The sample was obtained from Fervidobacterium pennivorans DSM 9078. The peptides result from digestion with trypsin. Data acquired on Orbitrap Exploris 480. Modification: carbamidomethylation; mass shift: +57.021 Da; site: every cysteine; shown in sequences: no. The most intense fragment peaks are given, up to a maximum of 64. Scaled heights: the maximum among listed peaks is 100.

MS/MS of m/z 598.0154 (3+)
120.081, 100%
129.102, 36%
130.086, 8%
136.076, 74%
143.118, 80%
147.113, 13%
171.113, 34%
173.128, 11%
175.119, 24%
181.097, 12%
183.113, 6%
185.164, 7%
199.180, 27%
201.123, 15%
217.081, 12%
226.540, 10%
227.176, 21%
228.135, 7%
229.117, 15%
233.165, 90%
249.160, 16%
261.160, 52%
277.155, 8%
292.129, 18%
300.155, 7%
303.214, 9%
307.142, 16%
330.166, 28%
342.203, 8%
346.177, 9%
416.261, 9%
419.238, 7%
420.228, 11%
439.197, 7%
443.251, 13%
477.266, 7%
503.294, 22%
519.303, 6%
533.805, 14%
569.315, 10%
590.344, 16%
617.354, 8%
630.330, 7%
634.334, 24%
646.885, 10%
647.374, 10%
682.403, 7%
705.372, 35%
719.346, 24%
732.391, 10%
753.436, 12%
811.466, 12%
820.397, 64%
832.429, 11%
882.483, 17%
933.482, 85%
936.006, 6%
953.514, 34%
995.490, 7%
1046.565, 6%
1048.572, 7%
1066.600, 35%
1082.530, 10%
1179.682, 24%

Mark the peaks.
mz,ion
143.118,a2
1066.600,y9
171.113,b2
953.514,y8
330.166,TDL internal
175.119,y1
1179.682,y10
882.483,y7
590.344,y10(2+)
533.805,y9(2+)
443.251,TDLI internal
753.436,y6
811.466,y14(2+)
569.315,y4
646.885,y11(2+)
303.214,y2
342.203,DLI internal
682.403,y5
477.266,y8(2+)

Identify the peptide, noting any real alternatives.
AVTDLIILAEALHEKR
Est. probability: 0.99
Competing matches: none

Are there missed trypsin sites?
Number missed: 1, directly after K15.